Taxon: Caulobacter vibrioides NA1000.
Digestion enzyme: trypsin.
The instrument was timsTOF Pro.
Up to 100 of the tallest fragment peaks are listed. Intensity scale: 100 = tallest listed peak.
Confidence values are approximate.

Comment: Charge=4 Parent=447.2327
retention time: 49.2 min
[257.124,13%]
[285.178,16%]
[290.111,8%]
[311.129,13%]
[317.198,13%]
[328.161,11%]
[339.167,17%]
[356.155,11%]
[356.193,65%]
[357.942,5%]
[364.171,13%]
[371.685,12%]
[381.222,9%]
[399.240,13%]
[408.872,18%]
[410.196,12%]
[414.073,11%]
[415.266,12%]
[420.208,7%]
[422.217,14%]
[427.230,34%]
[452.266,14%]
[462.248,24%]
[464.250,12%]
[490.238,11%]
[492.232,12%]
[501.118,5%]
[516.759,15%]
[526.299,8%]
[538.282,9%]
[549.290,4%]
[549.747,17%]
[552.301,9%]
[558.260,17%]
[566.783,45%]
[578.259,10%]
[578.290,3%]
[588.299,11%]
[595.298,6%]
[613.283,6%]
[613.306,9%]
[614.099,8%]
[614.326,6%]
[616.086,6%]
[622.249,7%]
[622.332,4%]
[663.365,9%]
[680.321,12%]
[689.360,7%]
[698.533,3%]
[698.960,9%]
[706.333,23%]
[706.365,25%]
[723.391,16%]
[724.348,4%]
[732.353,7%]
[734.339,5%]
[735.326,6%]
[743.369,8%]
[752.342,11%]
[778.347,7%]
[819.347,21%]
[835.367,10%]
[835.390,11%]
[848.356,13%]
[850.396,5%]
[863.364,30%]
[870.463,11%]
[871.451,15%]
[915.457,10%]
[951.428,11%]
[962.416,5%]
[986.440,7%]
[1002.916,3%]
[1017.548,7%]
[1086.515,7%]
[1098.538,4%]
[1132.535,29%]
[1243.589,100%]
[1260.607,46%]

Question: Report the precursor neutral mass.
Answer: Applying (m/z − 1.00728) × 4 yields 1784.902 Da.

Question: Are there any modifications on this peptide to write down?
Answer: No, none to report.

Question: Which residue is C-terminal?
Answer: That is lysine (K).

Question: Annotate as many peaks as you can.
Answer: 257.124 (int(QQ)) | 328.161 (int(QQA)) | 339.167 (b3-NH3) | 356.193 (b3) | 381.222 (y3) | 410.196 (b4-NH3) | 427.230 (b4) | 490.238 (int(FGRE)) | 526.299 (b5) | 558.260 (y9-NH3(2+)) | 566.783 (y9(2+)) | 706.365 (y6-NH3) | 723.391 (y6) | 743.369 (b13-NH3(2+)) | 752.342 (b7-NH3) | 870.463 (y7) | 1132.535 (y9) | 1243.589 (y10-NH3) | 1260.607 (y10)

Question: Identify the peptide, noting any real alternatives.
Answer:
- VQQAVQDFFGREPHK (confident, 99%)